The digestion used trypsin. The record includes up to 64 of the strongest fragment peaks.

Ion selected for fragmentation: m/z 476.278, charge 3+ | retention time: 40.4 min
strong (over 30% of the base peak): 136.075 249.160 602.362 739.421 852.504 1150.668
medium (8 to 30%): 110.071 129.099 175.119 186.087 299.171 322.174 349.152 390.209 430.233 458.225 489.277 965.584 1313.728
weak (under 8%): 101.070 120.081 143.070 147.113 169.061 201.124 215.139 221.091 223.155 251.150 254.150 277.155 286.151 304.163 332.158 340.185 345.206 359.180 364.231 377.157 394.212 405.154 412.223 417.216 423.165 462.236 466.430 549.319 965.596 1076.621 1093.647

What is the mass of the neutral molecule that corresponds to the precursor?
1425.812 Da, which is the difference m/z − 1.00728 multiplied by 3.

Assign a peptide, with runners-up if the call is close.
LYGQLIHLVSQR, 0.99

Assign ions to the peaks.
{"y1": 175.119, "y3": 390.209, "y4": 489.277, "y5": 602.362, "y6": 739.421, "y7": 852.504, "y8": 965.584, "y9": 1093.647, "y10": 1150.668, "y11": 1313.728, "b2": 277.155, "b4": 462.236, "y2-17": 286.151, "y9-17": 1076.621, "a2": 249.160, "internal GQ": 186.087, "internal YG": 221.091, "internal IH-28": 223.155, "internal IH": 251.150, "internal GQL": 299.171, "internal YGQ": 349.152, "internal LIH": 364.231, "imm Q": 101.070, "imm H": 110.071, "imm Y": 136.075}